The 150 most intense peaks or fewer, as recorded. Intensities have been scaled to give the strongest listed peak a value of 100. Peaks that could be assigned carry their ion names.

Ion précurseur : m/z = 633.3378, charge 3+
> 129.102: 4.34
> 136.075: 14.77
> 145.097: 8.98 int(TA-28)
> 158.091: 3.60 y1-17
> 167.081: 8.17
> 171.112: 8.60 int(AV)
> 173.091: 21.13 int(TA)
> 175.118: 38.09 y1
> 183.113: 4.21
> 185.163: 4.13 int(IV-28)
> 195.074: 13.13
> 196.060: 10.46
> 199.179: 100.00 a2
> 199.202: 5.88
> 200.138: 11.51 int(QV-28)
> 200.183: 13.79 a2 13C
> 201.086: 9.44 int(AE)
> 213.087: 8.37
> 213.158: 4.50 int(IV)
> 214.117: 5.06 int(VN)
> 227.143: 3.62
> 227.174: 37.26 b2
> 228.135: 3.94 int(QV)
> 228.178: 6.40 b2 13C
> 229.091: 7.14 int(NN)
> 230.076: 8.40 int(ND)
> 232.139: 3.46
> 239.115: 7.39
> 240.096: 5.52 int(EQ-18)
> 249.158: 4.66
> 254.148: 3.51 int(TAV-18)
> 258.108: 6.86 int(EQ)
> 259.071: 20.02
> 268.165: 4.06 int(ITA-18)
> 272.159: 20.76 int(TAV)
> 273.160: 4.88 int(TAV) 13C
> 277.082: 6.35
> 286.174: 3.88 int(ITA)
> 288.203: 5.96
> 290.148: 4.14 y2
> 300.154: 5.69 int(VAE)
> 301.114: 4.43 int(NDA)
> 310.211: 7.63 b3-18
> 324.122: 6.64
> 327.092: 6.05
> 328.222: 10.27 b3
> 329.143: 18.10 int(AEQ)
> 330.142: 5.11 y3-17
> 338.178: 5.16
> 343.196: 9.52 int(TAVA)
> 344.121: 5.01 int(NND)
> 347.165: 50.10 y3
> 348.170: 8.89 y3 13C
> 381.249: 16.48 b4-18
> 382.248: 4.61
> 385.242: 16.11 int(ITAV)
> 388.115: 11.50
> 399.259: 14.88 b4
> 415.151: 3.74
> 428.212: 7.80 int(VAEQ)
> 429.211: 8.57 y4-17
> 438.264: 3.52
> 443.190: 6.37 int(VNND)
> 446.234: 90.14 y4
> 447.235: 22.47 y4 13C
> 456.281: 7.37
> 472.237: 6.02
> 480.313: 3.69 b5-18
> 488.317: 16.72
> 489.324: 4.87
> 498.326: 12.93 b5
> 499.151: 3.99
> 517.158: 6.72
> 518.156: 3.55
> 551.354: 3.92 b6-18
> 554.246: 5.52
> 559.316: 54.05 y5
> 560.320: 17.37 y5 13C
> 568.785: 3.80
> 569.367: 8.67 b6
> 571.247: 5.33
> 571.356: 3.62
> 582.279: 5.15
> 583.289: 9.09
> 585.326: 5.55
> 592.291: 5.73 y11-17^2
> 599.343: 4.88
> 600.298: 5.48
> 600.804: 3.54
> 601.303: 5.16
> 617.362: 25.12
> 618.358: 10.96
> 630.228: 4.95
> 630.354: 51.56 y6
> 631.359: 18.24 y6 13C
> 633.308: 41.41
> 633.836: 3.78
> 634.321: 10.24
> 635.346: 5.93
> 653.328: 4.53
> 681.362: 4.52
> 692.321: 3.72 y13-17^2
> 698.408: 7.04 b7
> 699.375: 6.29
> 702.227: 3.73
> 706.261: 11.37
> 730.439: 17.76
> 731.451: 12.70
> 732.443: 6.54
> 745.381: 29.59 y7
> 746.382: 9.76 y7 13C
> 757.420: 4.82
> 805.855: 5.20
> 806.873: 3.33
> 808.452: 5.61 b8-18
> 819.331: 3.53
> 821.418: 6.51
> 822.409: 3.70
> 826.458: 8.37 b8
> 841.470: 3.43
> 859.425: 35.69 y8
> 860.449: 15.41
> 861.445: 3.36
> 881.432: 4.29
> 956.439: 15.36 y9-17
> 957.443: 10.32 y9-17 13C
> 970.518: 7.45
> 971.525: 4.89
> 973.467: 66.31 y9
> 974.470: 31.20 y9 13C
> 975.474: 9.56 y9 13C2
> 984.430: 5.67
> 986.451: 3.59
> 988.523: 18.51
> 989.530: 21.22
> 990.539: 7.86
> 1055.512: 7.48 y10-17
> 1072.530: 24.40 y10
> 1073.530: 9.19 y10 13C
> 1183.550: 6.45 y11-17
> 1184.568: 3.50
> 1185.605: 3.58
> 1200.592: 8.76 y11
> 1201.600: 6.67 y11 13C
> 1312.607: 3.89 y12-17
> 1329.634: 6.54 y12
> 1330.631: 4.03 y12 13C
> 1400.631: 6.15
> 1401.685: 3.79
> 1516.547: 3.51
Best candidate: LITAVAEQVNNDAIVGDR [confident]
Mods: none; Chemical formula: C80H136N24O29; Explained intensity: 66%; Bond coverage: 16 of 17; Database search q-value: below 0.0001; Order taken from the database: none

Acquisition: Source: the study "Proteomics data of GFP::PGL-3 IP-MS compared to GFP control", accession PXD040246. The sample analysed here came from Caenorhabditis elegans. Conditions of this sample: material: embryos; treatment: heat stress (26 °C); extract: GFP-Trap immunoprecipitation. Digested with trypsin. Peptides were fragmented with HCD and the spectra were recorded on Orbitrap Exploris 480.